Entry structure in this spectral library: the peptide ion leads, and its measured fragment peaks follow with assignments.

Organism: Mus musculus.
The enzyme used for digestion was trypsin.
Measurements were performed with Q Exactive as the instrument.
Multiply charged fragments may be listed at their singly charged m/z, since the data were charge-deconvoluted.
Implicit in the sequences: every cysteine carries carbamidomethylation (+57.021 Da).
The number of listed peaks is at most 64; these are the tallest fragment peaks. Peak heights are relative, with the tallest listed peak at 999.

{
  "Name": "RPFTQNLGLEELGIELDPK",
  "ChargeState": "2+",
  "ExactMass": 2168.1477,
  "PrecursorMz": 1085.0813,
  "msms": {"171.113": [26, "int. LG"], "197.129": 11, "209.129": 30, "215.140": [10, "int. LE-CO"], "225.123": [16, "int. LE-H2O"], "226.156": [162, "y2-H2O"], "227.139": [21, "y2-NH3"], "243.133": [18, "int. LE"], "244.166": [999, "y2"], "254.163": [17, "b2"], "259.093": [13, "int. EE"], "300.156": [31, "int. GLE"], "340.151": 16, "341.184": [12, "y3-H2O"], "359.194": [28, "y3"], "413.239": [12, "int. LGLE"], "429.200": [10, "int. GLEE"], "472.280": [29, "y4"], "601.321": [29, "y5"], "630.338": [11, "b5"], "744.377": [28, "b6"], "771.428": [21, "y7"], "829.475": [16, "a7"], "857.462": [29, "b7"], "914.484": [47, "b8"], "999.574": [17, "a9"], "1027.569": [61, "b9"], "1128.612": [14, "a10"], "1156.614": [87, "b10"], "1257.658": [23, "a11"], "1268.644": [14, "b11-NH3"], "1285.656": [174, "b11"], "1370.745": [32, "a12"], "1398.750": [43, "b12"], "1455.768": [97, "b13"], "1457.750": 13, "1540.845": 68, "1568.813": 16, "1569.840": 11, "1669.888": [41, "a15"], "1671.906": 11, "1680.882": [23, "b15-NH3"], "1697.889": [120, "b15"], "1782.981": [13, "a16"], "1783.950": 13, "1810.993": [18, "b16"], "1811.969": 16, "1837.000": 20, "1854.020": 17, "1854.986": 19, "1881.977": 11, "1908.013": [27, "b17-H2O"], "1908.981": [78, "b17-NH3"], "1926.000": [712, "b17"], "1928.993": 51}
}
Conf.: secure, 99%

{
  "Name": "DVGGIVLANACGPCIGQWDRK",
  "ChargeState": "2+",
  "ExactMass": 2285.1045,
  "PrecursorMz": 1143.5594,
  "msms": {"171.113": [50, "int. GI"], "175.119": 179, "185.165": [56, "int. IV-CO"], "187.108": [197, "a2"], "200.140": 114, "213.160": [84, "int. IV"], "214.119": [42, "int. VGG"], "215.103": [149, "b2"], "228.135": [188, "int. GGI"], "242.114": 178, "255.171": 59, "270.180": [80, "int. GIV"], "272.124": [101, "b3"], "282.181": 58, "283.165": 81, "299.173": [39, "int. LAN"], "299.208": 183, "301.151": [55, "a4"], "303.214": [479, "y2"], "327.203": [253, "int. VGGI"], "329.146": [999, "b4"], "343.160": 110, "361.196": 61, "370.209": [41, "int. LANA"], "383.194": 61, "396.225": 73, "397.210": 60, "414.235": [471, "a5"], "418.242": [62, "y3"], "424.218": [105, "b5-H2O"], "428.211": 59, "442.230": [588, "b5"], "474.266": 77, "496.276": 72, "513.309": 113, "541.300": [257, "b6"], "555.317": 49, "604.323": [85, "y4"], "654.384": [50, "b7"], "661.308": 48, "686.350": 304, "772.375": [51, "y6-NH3"], "789.400": [361, "y6"], "902.488": [58, "y7"], "1159.569": [235, "y9"], "1199.560": [40, "y10-NH3"], "1201.600": 39, "1216.592": [477, "y10"], "1248.524": 44, "1376.618": [547, "y11"], "1433.612": 51, "1447.656": [402, "y12"], "1504.635": 57, "1544.668": [158, "y13-NH3"], "1561.698": [660, "y13"], "1615.709": [211, "y14-NH3"], "1618.704": 45, "1632.736": [897, "y14"], "1728.788": [91, "y15-NH3"], "1745.817": [611, "y15"], "1748.807": 51, "1827.863": [49, "y16-NH3"], "1844.894": [106, "y16"], "1846.914": 67}
}
Conf.: secure, 99%